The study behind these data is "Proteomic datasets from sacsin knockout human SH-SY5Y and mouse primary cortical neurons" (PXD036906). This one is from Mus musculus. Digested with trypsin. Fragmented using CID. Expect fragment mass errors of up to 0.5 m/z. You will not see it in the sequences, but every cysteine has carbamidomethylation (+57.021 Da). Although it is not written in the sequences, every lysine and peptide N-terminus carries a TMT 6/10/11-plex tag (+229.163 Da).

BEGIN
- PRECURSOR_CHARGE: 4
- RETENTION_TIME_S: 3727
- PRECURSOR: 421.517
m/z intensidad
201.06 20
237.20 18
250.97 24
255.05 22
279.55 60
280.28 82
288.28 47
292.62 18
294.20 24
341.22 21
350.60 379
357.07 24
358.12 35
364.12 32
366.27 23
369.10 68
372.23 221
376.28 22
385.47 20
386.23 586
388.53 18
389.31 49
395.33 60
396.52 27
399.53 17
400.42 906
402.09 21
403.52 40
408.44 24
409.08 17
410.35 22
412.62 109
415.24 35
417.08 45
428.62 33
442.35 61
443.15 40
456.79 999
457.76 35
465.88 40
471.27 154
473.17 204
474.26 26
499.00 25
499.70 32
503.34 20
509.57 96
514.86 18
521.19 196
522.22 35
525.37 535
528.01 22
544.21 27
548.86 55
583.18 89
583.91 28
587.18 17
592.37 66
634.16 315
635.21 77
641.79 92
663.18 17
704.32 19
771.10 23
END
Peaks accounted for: y4++ (372.23), y5++ +G (400.42), y6++ +I (456.79), y7++ +H (525.37), y7+++ (350.60), b1+ +Q (358.12), b2+ +Y (521.19), b3+ +L (634.16), b4++ +H (386.23), b6++ +IG (471.27), b2+ 13C (522.22), b3+ 13C (635.21)
Hits:
1. QYLHIGLKPR (confidence 99%)
PTMs: only the fixed ones; Formula: C73[13C]8H133N19[15N]2O17; Calculated mass: 1682.0397 Da; Matched intensity: 68%; Protein match: Neuroligin-2 (Nlgn2, Q69ZK9); Neutral mass: 1682.039 Da